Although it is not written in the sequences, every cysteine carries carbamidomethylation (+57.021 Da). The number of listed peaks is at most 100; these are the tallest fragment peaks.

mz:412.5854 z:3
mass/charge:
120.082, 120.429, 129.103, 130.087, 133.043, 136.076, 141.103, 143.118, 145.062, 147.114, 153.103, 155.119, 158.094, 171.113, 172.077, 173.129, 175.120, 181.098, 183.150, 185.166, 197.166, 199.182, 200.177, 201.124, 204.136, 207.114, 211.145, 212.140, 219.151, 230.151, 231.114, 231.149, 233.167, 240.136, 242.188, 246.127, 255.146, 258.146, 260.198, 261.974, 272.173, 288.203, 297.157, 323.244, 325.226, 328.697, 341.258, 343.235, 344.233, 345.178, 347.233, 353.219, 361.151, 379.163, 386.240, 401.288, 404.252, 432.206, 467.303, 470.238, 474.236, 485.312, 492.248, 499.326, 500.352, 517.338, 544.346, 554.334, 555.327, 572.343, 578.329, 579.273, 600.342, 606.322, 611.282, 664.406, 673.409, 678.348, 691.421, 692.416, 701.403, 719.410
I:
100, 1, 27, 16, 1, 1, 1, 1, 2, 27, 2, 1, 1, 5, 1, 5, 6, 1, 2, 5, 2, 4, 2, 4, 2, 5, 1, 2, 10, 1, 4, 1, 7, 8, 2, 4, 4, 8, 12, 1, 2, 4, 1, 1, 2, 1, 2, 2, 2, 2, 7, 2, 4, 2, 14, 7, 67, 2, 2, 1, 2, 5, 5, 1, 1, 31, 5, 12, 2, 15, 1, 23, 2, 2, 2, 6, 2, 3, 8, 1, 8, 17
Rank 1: KVISGSFIGSIK, 0.99
PTMs: none | Elemental formula: C57H98N14O16 | Monoisotopic mass: 1234.7285 Da | Error: +4.7 ppm | Explained intensity: 74% | Bond coverage: 9 of 11 | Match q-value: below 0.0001
Peaks accounted for:
immonium F: 120.082
y1-H2O: 129.103
y1-NH3: 130.087
IG-CO internal: 143.118
SG internal: 145.062
y1: 147.114
IG internal: 171.113
IS-CO internal: 173.129
a2: 200.177
IS internal: 201.124
b2-NH3: 211.145
ISG-H2O internal: 240.136
y2-H2O: 242.188
ISG internal: 258.146
y2: 260.198
b3-H2O: 323.244
b3: 341.258
ISGS internal: 345.178
y3: 347.233
SGSF internal: 379.163
y4-H2O: 386.240
y4: 404.252
b5-H2O: 467.303
b5: 485.312
y5-H2O: 499.326
y5: 517.338
a6: 544.346
y11^2+: 554.334
b6-NH3: 555.327
b6: 572.343
y6: 664.406
a7: 691.421
b7-H2O: 701.403
b7: 719.410

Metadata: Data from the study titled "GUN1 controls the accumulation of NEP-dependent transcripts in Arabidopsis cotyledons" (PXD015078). Material from Arabidopsis thaliana was analysed. Conditions of this sample: strain: Col-0; genotype: wild type; material: seedlings (cotyledons); treatment: lincomycin; time: 6 days after sowing; extract: soluble protein fraction. Proteolysis: trypsin. Data were collected on Q Exactive.